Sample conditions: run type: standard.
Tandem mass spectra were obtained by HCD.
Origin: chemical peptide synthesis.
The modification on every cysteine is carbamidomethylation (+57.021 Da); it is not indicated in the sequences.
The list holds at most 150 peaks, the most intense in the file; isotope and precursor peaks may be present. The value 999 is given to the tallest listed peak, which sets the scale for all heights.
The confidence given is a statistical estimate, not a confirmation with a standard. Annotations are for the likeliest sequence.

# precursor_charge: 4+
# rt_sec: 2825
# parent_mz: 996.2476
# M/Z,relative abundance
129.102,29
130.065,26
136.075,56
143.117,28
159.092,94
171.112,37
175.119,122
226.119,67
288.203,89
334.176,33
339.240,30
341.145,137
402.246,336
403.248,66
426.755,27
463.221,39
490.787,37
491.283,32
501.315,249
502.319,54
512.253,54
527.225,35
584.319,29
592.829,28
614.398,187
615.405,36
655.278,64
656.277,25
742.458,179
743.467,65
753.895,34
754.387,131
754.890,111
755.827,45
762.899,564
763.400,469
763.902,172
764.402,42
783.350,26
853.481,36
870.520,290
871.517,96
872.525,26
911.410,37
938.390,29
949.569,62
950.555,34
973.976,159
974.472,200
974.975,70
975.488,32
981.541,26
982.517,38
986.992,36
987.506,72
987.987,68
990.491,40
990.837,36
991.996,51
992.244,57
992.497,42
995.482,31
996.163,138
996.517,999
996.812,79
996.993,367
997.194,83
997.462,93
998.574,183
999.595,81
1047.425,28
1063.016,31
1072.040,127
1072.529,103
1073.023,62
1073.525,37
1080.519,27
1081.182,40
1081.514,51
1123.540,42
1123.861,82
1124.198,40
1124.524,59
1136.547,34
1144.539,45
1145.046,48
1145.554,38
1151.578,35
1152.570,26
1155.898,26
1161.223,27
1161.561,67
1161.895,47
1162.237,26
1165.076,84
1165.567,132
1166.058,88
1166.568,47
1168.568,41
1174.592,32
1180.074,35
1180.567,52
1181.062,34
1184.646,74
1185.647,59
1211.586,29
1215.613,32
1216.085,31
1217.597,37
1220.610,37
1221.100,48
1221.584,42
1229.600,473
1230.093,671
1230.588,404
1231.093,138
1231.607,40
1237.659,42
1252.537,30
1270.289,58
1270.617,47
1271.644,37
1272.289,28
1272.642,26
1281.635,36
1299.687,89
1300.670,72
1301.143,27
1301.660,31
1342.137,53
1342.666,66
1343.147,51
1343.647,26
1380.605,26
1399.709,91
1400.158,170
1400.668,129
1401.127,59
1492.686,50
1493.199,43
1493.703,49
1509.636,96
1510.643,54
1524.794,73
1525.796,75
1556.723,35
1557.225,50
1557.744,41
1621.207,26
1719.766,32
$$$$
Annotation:
y1 +R	175.119
y2 +I	288.203
y3 +N	402.246
y4 +V	501.315
y5 +L	614.398
y6 +Q	742.458
y7 +Q	870.520
y8 +Q	998.574
y9 +W	1184.646
y9^2	592.829
y10 +D	1299.687
y12 +PQ	1524.794
y12^2	762.899
b2 +VA	171.112
b3 +Y	334.176
b4 +E	463.221
b9	938.390
b12 +KGE	1252.537
b13^2 +G	655.278
b14 +A	1380.605
b15 +E	1509.636
b17 +PL	1719.766
b19^2 +KV	973.976
b21^2 +PV	1072.040
b22^2 +W	1165.076
b23^2 +E	1229.600
b25^2 +PQ	1342.137
b27^2 +DW	1492.686
b28^2 +Q	1556.723
b30^3 +QQ	1123.540
b31^3 +L	1161.223
y7-NH3	853.481
y8-NH3	981.541
y9-NH3^2	584.319
y12-H2O^2	753.895
y12-NH3^2	754.387
b21-H2O^2	1063.016
b23-H2O^2	1220.610
a2	143.117
precursor-NH3^4	991.996
int PQ	226.119
int PLK	339.240
int PQD	341.145
int PVWE	512.253
int PQDW	527.225
Y immonium	136.075
W immonium	159.092
y3 iso1	403.248
y4 iso1	502.319
y5 iso1	615.405
y6 iso1	743.467
y12-NH3^2 iso1	754.890
y12^2 iso1	763.400
y12^2 iso2	763.902
y12^2 iso3	764.402
y7 iso1	871.517
y7 iso2	872.525
b19^2 iso1	974.472
b19^2 iso2	974.975
precursor-NH3^4 iso1	992.244
precursor-NH3^4 iso2	992.497
b31^3 iso1	1161.561
b31^3 iso2	1161.895
b31^3 iso3	1162.237
y9 iso1	1185.647
b23^2 iso1	1230.093
b23^2 iso2	1230.588
b23^2 iso3	1231.093
b27^2 iso1	1493.199
b27^2 iso2	1493.703
b15 iso1	1510.643
y12 iso1	1525.796
b28^2 iso1	1557.225
Suggested sequence: VAYEGSDSEKGEGAEPLKVPVWEPQDWQQQLVNIR (0.99)
Modifications: none; Backbone bonds with an ion: 23 of 34; Precursor neutral mass: 3980.961 Da; Order not shown by the fragments: V1-A2, G5-E9, K10-E12, P16-L17, K18-V19, P20-V21, P24-Q25